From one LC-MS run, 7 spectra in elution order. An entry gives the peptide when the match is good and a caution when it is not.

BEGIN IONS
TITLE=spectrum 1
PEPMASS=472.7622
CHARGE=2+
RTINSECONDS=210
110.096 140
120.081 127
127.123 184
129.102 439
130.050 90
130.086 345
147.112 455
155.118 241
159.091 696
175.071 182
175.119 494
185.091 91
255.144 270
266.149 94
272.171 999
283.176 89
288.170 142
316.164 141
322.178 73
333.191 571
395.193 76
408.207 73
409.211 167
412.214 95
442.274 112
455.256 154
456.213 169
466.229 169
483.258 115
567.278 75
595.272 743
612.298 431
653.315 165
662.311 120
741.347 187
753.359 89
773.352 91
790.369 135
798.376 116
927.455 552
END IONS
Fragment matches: no assignments
Candidate peptides: unidentified

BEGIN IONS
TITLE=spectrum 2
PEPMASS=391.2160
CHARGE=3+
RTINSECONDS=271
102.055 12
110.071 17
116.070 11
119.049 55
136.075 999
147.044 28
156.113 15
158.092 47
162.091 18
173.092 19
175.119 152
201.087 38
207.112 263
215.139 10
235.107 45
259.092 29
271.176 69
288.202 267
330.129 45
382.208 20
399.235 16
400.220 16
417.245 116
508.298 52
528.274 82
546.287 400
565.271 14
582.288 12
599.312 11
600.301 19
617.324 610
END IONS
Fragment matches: no assignments
Candidate peptides: no confident match

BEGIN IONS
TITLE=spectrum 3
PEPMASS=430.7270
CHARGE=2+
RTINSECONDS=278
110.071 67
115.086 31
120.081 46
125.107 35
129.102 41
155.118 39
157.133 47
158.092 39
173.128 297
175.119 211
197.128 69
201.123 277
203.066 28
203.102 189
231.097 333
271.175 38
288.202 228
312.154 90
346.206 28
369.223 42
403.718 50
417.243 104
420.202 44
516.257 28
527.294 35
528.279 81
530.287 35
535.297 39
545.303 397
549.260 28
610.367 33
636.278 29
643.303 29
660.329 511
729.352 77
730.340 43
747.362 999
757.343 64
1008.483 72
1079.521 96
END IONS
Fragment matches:
mz,ion
175.119,y1+ +R
288.202,y2+ +L
417.243,y3+ +E
545.303,y4+ +Q
660.329,y5+ +D
747.362,y6+ +S
201.123,b2+ +LS
158.092,y1-NH3+
271.175,y2-NH3+
527.294,y4-H2O+
528.279,y4-NH3+
643.303,y5-NH3+
729.352,y6-H2O+
730.340,y6-NH3+
173.128,a2+
203.066,internal-SD
Candidate peptides:
1. LSDQELR (98%)
Precursor mass error: -0.6 ppm
Backbone bonds with an ion: 6 of 6

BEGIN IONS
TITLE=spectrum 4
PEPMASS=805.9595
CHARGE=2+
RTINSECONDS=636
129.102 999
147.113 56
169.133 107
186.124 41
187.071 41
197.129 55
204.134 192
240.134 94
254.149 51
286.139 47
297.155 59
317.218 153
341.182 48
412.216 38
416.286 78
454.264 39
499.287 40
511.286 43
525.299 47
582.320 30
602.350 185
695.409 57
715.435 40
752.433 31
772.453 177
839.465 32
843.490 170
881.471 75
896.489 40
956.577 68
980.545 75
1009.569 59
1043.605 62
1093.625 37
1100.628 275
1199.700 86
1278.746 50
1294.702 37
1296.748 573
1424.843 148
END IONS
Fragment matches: no assignments
Candidate peptides: not identified

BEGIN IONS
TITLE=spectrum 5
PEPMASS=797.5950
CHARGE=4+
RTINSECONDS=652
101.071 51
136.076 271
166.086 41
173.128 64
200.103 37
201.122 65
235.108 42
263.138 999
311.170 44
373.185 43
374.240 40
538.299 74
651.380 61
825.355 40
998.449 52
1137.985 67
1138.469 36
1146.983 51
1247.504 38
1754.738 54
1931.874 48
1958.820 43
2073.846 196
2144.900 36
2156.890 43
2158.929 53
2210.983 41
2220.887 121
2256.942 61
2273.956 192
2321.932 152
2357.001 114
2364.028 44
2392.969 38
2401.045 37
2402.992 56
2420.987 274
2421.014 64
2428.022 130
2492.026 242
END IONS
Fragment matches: no assignments
Candidate peptides: unidentified

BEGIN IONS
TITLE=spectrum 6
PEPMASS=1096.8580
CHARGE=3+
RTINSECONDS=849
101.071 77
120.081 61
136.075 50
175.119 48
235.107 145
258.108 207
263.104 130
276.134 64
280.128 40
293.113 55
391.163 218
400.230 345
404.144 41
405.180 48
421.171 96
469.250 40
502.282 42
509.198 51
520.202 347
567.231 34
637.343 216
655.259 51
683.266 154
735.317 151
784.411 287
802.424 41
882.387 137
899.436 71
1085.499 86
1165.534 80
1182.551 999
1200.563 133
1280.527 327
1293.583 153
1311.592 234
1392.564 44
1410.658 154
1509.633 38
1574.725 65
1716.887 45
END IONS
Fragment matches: no assignments
Candidate peptides: unidentified

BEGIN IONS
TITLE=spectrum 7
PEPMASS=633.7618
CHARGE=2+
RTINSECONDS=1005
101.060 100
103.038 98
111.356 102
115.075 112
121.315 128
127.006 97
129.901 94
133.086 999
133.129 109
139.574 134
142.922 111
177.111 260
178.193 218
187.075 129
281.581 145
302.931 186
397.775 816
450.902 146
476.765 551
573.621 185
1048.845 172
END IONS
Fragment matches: no assignments
Candidate peptides: unidentified

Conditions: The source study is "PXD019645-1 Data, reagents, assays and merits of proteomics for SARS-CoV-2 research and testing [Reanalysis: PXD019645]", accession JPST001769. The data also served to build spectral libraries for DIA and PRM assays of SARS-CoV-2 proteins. Cell line proteomes, likely fractionated for deep coverage and in part stable isotope labelled; LC-MS/MS on Orbitrap Fusion Lumos; reprocessed with MaxQuant. Protease for the digest: trypsin. Spectra were acquired on Orbitrap Fusion Lumos.